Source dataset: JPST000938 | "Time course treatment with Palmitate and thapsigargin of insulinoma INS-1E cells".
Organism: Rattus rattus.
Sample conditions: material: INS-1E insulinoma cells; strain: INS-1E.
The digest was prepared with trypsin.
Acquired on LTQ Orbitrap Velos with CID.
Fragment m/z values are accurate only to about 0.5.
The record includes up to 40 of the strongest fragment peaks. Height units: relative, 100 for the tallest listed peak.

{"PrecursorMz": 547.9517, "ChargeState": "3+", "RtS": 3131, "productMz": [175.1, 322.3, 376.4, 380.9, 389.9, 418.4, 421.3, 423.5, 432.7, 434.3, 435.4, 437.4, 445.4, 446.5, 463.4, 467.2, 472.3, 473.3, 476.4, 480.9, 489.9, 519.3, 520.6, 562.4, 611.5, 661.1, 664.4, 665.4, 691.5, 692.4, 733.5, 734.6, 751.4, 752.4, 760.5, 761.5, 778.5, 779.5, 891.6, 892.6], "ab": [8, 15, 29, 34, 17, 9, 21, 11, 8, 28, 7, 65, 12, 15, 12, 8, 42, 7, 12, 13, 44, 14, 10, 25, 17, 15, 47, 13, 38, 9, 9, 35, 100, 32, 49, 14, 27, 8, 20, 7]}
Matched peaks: 175.1 = y(1); 322.3 = y(2); 376.4 = y(6)++ or b(1); 389.9 = b(5)++; 421.3 = y(3); 432.7 = y(7)++; 437.4 = b(6)-H2O++; 445.4 = b(2)-H2O; 446.5 = b(6)++; 463.4 = b(2); 476.4 = y(8)++; 480.9 = b(7)-H2O++; 489.9 = b(7)++; 519.3 = y(4)-NH3; 562.4 = b(3); 611.5 = b(9)++; 661.1 = b(10)++; 664.4 = y(5); 665.4 = y(5) isotope; 691.5 = b(4); 692.4 = b(4) isotope; 734.6 = b(11)++; 751.4 = y(6); 752.4 = y(6) isotope; 760.5 = b(5)-H2O; 761.5 = b(5)-H2O isotope; 778.5 = b(5); 779.5 = b(5) isotope; 891.6 = b(6); 892.6 = b(6) isotope
Peptide call: [+304.2054]-ASVESLSQDVM[+15.9949]R - very strong, 99%
Modifications: an iTRAQ 8-plex tag on the N-terminus and oxidation on M11; Monoisotopic mass: 1640.8346 Da; Precursor mass error: -0.8 ppm; Matched intensity: 82%; Bond coverage: 9 of 11; Protein match: Vacuolar protein sorting-associated protein 52 homolog (Vps52, O55166); Residues the ladder does not order: A1-S2, Q8-D9